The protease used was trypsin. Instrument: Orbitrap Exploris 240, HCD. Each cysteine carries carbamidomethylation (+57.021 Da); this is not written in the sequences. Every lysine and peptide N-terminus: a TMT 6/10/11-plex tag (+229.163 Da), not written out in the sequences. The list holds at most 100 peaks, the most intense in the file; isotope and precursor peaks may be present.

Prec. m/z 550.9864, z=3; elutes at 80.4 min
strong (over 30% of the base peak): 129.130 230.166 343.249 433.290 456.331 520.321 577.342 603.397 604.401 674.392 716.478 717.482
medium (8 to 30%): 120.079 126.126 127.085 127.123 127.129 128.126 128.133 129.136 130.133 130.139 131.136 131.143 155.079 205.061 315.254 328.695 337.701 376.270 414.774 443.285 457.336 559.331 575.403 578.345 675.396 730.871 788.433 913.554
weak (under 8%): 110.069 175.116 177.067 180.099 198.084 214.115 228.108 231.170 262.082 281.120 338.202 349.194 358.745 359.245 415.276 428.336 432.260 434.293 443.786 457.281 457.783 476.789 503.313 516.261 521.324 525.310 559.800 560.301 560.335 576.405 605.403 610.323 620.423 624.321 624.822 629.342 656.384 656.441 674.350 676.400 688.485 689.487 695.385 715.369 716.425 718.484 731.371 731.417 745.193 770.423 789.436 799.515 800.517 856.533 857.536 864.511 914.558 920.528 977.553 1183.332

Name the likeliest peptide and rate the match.
IIFLM(ox)GGPGSGK, 99%

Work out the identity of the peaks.
120.08 -> F immonium, 126.13 -> tag reporter, 127.09 -> int GP-28, 127.12 -> tag reporter, 127.13 -> tag reporter, 128.13 -> tag reporter, 128.13 -> tag reporter, 129.13 -> tag reporter, 129.14 -> tag reporter, 130.13 -> tag reporter, 130.14 -> tag reporter, 131.14 -> tag reporter, 131.14 -> tag reporter, 155.08 -> int GP, 177.07 -> int M(ox)G-28, 205.06 -> int M(ox)G, 230.17 -> cleaved tag, 231.17 -> cleaved tag M+1, 262.08 -> int M(ox)GG, 315.25 -> a1, 328.70 -> y5-18^2+, 337.70 -> y5^2+, 338.20 -> y5^2+ M+1, 343.25 -> b1, 376.27 -> y1, 428.34 -> a2, 433.29 -> y2, 434.29 -> y2 M+1, 456.33 -> b2, 457.34 -> b2 M+1, 516.26 -> y9-17^2+, 520.32 -> y3, 521.32 -> y3 M+1, 559.33 -> y4-18, 560.34 -> y4-18 M+1, 575.40 -> a3, 576.41 -> a3 M+1, 577.34 -> y4, 578.35 -> y4 M+1, 603.40 -> b3, 604.40 -> b3 M+1, 605.40 -> b3 M+2, 656.38 -> y5-18, 674.39 -> y5, 675.40 -> y5 M+1, 676.40 -> y5 M+2, 688.49 -> a4, 689.49 -> a4 M+1, 716.48 -> b4, 717.48 -> b4 M+1, 718.48 -> b4 M+2, 731.42 -> y6, 770.42 -> y7-18, 788.43 -> y7, 789.44 -> y7 M+1, 799.52 -> b5-64, 800.52 -> b5-64 M+1, 856.53 -> b6-64, 857.54 -> b6-64 M+1, 913.55 -> b7-64, 914.56 -> b7-64 M+1, 920.53 -> b6, 977.55 -> b7

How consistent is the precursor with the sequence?
Calc. m/z 550.9933, error -12.5 ppm.

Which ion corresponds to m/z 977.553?
m/z: 977.553 | Ion: b7 | Description: the first 7 residues (IIFLMGG), charge 1+

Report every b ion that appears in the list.
b1, b2, b3, b4, b6 and b7.

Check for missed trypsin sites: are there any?
It has none.